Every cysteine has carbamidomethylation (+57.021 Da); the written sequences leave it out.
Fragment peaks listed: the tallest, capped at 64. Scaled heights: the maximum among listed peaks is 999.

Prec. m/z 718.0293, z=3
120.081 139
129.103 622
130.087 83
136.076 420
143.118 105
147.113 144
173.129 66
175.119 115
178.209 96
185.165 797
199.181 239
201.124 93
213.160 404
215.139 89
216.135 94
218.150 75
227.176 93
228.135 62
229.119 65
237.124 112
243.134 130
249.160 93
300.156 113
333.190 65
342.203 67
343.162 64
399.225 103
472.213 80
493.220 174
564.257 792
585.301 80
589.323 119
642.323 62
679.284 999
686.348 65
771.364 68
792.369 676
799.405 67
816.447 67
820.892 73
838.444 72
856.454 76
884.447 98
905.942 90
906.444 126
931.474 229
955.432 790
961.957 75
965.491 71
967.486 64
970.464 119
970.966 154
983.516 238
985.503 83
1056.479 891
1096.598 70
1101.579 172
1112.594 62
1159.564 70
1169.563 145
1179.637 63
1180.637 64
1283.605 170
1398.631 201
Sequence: VLEGLGGKDNITYIDACASR
Confidence: 99%
Other candidates: none
Modifications: only the fixed ones; Precursor mass error: +1.4 ppm; Share of listed intensity explained: 70%; Bonds covered: 15 of 19; Observed mass: 2151.066 Da; Residues whose order the peaks leave open: V1-L2, G6-K8, A18-S19
Peak assignments:
ion	m/z
imm. Y	136.076
y1	175.119
a2	185.165
int(ID-CO)	201.124
b2	213.160
int(IT)	215.139
int(NI)	228.135
int(ID)	229.119
int(LE)	243.134
int(LEG)	300.156
y3	333.190
b3	342.203
int(DNI)	343.162
b4	399.225
y4	493.220
y5	564.257
y6	679.284
y7	792.369
y15++	820.892
y17++	905.942
y17++ iso1	906.444
y8	955.432
y18-NH3++	961.957
y18++	970.464
y18++ iso1	970.966
b10	983.516
y9	1056.479
b11	1096.598
y10	1169.563
b12-H2O	1179.637
b12-H2O iso1	1180.637
y11	1283.605
y12	1398.631

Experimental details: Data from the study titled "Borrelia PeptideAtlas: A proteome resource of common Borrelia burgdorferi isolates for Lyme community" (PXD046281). The sample is from Borreliella burgdorferi. The sample: run type: fraction series; strain: B31-5A4; extract: total proteome, high pH reversed-phase fractionation; fraction: fraction 10.